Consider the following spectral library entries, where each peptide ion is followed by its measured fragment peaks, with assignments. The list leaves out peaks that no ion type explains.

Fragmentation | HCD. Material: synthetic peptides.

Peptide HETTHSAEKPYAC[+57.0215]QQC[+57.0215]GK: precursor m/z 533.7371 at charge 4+
(110.0714,991) immonium H
(129.1023,843) y1-18
(130.0854,145) y1-17
(133.0419,113) immonium C(cam)
(147.1128,232) y1
(204.1344,196) y2
(239.1120,121) a2
(267.1089,319) b2
(303.6346,410) b5^2
(347.1513,273) b6^2
(364.1651,238) y3
(447.1893,109) b8^2
(451.1907,165) b4-18
(469.2029,258) b4
(474.2125,103) y4-18
(475.1965,111) y4-17
(492.2190,145) y4
(511.2328,124) b9^2
(529.2292,854) p-18^4
(529.4808,999) p-17^4
(547.5742,114) b14^3
(556.2334,155) y9^2
(603.2514,230) y5-17
(620.2820,312) y5
(676.8113,101) b12^2
(720.3207,188) y12^2
(755.3181,109) y13-17^2
(763.8378,443) y13^2
(780.3146,421) y6
(851.3484,349) y7
(1014.4039,113) y8
(1111.4674,453) y9
Confidence in the match: near certain